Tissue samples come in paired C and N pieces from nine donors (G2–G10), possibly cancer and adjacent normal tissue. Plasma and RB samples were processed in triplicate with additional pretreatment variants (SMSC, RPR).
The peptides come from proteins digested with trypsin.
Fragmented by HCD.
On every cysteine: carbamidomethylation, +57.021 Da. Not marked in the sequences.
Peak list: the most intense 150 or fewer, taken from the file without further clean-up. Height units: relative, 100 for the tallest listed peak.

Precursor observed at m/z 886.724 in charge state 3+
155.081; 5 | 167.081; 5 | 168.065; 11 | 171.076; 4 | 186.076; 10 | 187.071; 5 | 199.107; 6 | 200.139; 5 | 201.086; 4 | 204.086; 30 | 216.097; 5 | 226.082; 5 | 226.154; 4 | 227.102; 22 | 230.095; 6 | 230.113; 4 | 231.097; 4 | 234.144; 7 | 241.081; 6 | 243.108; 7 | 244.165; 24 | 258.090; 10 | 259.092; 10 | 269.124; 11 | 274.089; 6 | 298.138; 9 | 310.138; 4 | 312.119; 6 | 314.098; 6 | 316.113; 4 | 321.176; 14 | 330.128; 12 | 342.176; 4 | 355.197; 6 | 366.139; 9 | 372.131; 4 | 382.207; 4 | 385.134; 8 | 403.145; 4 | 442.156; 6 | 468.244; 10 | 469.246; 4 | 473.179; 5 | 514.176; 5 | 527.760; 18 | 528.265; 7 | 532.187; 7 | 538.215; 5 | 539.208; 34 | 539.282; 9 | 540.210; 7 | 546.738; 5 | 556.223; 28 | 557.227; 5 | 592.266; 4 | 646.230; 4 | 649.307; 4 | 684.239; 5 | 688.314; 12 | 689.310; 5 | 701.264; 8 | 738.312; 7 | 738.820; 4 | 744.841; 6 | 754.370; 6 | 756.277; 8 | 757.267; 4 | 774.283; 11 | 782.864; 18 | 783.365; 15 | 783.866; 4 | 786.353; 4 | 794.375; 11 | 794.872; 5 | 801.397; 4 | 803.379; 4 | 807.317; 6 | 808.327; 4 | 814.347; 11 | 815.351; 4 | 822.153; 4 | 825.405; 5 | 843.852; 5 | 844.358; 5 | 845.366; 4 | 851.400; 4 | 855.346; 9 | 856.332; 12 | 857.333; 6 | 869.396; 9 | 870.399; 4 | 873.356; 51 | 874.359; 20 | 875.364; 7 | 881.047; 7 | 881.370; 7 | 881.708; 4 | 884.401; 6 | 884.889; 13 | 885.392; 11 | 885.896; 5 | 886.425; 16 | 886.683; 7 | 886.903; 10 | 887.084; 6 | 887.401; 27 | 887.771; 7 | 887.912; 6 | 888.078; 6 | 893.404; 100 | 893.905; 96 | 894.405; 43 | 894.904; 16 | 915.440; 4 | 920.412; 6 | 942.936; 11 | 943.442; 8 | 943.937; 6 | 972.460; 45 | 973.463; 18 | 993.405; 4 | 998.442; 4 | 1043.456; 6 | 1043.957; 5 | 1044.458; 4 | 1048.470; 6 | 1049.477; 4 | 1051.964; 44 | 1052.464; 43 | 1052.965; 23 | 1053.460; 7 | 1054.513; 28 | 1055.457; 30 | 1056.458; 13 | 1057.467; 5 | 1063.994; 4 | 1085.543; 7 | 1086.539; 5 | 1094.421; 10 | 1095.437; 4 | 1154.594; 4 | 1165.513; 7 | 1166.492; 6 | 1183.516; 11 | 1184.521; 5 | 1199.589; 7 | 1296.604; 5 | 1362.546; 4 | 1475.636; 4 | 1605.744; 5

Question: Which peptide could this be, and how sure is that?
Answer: EEAPEPPDGGDPGNLQGEDSQAFSSK (confidence 99%)

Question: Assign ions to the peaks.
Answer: 234.144: y2; 321.176: y3; 468.244: y4; 539.282: y5; 754.370: y7; 869.396: y8; 998.442: y9; 1055.457: y10; 1183.516: y11; 592.266: y11++; 1296.604: y12; 782.864: y15++; 1051.964: y21++; 330.128: b3; 556.223: b5; 1094.421: b11; 1362.546: b14; 1475.636: b15; 1165.513: y11-H2O; 1166.492: y11-NH3; 1043.456: y21-NH3++; 241.081: b2-H2O; 312.119: b3-H2O; 538.215: b5-H2O; 881.047: p-NH3+++; 269.124: PGN internal; 298.138: EAP internal; 310.138: PPD internal; 382.207: PGNL internal; 442.156: PDGGD internal; 539.208: PPDGGD internal; 469.246: y4 M+1; 540.210: PPDGGD internal M+1; 557.227: b5 M+1; 783.365: y15++ M+1; 783.866: y15++ M+2; 870.399: y8 M+1; 1043.957: y21-NH3++ M+1; 1044.458: y21-NH3++ M+2; 1052.464: y21++ M+1; 1052.965: y21++ M+2; 1053.460: y21++ M+3; 1056.458: y10 M+1; 1057.467: y10 M+2; 1184.521: y11 M+1

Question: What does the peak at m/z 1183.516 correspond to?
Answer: The m/z 1183.516 peak is y11, meaning the last 11 residues (QGEDSQAFSSK), charge 1+.